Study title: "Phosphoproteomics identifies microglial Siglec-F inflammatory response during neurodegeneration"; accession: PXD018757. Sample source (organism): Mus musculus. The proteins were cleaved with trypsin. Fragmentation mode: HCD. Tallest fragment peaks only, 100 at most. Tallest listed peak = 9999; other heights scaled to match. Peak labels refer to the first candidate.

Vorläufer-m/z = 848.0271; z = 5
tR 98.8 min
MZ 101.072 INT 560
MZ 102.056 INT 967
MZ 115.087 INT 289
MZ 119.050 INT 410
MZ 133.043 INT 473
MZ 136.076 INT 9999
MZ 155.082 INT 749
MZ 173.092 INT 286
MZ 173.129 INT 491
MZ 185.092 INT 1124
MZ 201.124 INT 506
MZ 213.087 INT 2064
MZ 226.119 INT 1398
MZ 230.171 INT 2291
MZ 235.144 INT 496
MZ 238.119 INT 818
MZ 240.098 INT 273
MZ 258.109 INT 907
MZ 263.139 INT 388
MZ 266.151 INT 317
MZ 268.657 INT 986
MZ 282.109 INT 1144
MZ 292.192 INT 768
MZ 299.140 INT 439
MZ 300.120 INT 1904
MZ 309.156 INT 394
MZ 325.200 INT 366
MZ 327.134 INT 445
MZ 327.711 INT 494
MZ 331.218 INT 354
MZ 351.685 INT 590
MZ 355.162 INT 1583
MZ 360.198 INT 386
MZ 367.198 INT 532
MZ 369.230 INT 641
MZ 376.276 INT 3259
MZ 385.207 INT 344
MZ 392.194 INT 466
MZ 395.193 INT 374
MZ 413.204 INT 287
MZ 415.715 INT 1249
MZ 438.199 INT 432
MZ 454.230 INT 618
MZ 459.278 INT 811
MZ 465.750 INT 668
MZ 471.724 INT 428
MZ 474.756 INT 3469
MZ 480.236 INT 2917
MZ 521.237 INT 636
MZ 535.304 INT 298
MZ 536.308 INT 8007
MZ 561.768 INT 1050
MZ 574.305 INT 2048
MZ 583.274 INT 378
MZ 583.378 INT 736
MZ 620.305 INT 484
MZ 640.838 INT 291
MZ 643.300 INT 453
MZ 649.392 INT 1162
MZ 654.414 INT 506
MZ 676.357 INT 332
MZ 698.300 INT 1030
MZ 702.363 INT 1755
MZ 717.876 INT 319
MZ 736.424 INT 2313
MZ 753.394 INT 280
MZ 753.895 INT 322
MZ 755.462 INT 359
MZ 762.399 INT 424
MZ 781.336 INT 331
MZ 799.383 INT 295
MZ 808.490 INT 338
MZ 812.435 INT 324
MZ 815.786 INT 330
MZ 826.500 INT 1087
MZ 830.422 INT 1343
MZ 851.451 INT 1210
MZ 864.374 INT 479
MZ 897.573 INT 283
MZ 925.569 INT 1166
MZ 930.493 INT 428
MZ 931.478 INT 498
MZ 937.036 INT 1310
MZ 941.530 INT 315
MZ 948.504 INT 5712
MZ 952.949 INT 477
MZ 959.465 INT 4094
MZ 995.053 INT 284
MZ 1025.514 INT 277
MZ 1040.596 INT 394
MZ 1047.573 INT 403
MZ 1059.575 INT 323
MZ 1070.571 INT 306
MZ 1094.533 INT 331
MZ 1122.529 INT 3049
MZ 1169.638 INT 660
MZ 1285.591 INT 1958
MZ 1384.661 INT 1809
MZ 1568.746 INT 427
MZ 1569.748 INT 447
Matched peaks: {"imm(Q)": 101.072, "imm(E)": 102.056, "imm(C(cam))": 133.043, "imm(Y)": 136.076, "internal PG": 155.082, "internal AT": 173.092, "internal VT-CO": 173.129, "internal DP-CO": 185.092, "internal VT": 201.124, "internal DP": 213.087, "internal PQ": 226.119, "whole tag": 230.171, "internal YV-CO": 235.144, "internal QE-H2O": 240.098, "internal QE": 258.109, "internal YV": 263.139, "y2++": 268.657, "internal PDS-H2O": 282.109, "internal YY-CO": 299.140, "internal PDS": 300.120, "y3++": 325.200, "internal YY": 327.134, "b1": 331.218, "internal PGAE": 355.162, "y1": 376.276, "internal PDSL": 413.204, "internal PGAEV": 454.230, "b2": 459.278, "y6-H2O++": 465.750, "y6++": 474.756, "y2": 536.308, "b3": 574.305, "internal PGAEVE": 583.274, "internal PQK(tmt)": 583.378, "y3": 649.392, "internal PQK(tmt)A": 654.414, "b4": 702.363, "y4": 736.424, "internal PQK(tmt)AT": 755.462, "internal PQK(tmt)ATA": 826.500, "b5": 830.422, "y5": 851.451, "y6-H2O": 930.493, "y6-NH3": 931.478, "y13++": 937.036, "y6": 948.504, "b6": 959.465, "y7": 1047.573, "a7": 1094.533, "b7": 1122.529, "b8": 1285.591, "b9": 1384.661, "b11-H3PO4": 1568.746, "b11-H3PO4 isotope": 1569.748}
Best match: (tmt)-TQDQQEYYVTT(ph)PGAEVEDPQK(tmt)ATAVPDSLC(cam)K(tmt) - 0.80; else (tmt)-TQDQQEYYVT(ph)TPGAEVEDPQK(tmt)ATAVPDSLC(cam)K(tmt) - 0.15
Taxon: Mus musculus